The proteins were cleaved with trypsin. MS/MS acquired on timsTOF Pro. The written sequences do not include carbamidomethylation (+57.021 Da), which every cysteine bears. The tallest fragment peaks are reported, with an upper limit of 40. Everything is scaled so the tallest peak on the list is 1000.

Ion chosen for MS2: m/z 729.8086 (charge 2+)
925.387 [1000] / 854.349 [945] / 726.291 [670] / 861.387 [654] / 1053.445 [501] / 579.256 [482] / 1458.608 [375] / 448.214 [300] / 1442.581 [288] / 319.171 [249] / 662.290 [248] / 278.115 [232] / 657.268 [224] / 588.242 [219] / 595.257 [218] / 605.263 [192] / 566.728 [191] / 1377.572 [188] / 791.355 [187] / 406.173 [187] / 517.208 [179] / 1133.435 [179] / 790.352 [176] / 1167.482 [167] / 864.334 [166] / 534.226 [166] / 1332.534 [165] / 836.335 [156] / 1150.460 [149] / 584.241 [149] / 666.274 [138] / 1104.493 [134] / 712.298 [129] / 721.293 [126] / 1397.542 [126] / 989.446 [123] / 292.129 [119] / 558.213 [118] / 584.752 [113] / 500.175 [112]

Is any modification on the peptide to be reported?
The answer is yes: oxidation on M8.

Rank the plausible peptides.
GAYNQAQM[Oxidation]MESGR (probable, 85%) / GAYNQAQMM[Oxidation]ESGR (outside chance, 15%)
The peaks do not settle the modification site.

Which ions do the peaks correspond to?
278.115 → internal YN
292.129 → b3
319.171 → y3
406.173 → b4
448.214 → y4
517.208 → b5-NH3
534.226 → b5
579.256 → y5
584.241 → y10++
588.242 → b6-NH3
605.263 → b6
657.268 → y11-NH3++
662.290 → y6-CH4SO
721.293 → parent-NH3++
726.291 → y6
790.352 → y7-CH4SO
836.335 → y7-H2O
854.349 → y7
861.387 → y8-CH4SO
925.387 → y8
989.446 → y9-CH4SO
1053.445 → y9
1150.460 → y10-NH3
1167.482 → y10
1458.608 → parent

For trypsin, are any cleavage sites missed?
No missed sites.